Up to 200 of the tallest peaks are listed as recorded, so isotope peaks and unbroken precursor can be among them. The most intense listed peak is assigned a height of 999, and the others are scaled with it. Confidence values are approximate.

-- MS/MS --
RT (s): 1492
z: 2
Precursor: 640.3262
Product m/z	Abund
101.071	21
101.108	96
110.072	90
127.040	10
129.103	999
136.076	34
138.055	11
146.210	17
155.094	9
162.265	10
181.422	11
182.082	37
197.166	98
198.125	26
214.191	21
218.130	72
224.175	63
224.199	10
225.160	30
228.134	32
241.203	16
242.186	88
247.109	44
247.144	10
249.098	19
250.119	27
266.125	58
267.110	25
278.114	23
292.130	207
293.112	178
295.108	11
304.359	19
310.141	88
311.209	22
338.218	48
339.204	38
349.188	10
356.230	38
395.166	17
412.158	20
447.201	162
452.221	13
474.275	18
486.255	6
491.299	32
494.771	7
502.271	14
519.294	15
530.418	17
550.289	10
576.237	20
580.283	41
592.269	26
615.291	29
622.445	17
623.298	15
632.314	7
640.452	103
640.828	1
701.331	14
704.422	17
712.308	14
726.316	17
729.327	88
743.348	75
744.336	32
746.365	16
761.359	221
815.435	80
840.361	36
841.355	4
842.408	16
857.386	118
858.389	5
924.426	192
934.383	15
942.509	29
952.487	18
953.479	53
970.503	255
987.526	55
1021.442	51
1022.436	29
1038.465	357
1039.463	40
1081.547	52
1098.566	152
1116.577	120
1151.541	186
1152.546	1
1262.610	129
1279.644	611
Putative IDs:
1. KLNYGKEHQY [confident]
Modifications: none | Formula: C58H86N16O17 | Mass error: +1.7 ppm | Matched intensity: 62% | Backbone bonds with an ion: 8 of 9 | Observed mass: 1278.638 Da
Fragment assignments: imm Q at 101.071, a1 at 101.108, imm H at 110.072, imm Y at 136.076, y1 at 182.082, a2 at 214.191, b2-H2O at 224.175, b2-NH3 at 225.160, int LN at 228.134, b2 at 242.186, int EH-H2O at 249.098, int NY-CO at 250.119, int HQ at 266.125, int EH at 267.110, int NY at 278.114, y2-H2O at 292.130, y2-NH3 at 293.112, y2 at 310.141, b3-H2O at 338.218, b3-NH3 at 339.204, int YGK at 349.188, b3 at 356.230, int EHQ at 395.166, y3 at 447.201, a4 at 491.299, b4-NH3 at 502.271, b4 at 519.294, y4 at 576.237, b6 at 704.422, y6-H2O at 743.348, y6-NH3 at 744.336, y6 at 761.359, b7-H2O at 815.435, y7 at 924.426, b8-H2O at 952.487, b8-NH3 at 953.479, b8 at 970.503, y8-NH3 at 1021.442, y8 at 1038.465, y8+i at 1039.463, b9-NH3 at 1081.547, b9 at 1098.566, y9 at 1151.541, y9+i at 1152.546, precursor at 1279.644

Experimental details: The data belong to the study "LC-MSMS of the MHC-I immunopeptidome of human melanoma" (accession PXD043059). Species of origin: Homo sapiens. Sample details: extract: MHC class I immunoprecipitated peptides. No protease was used to prepare these peptides. MS/MS acquired on orbitrap.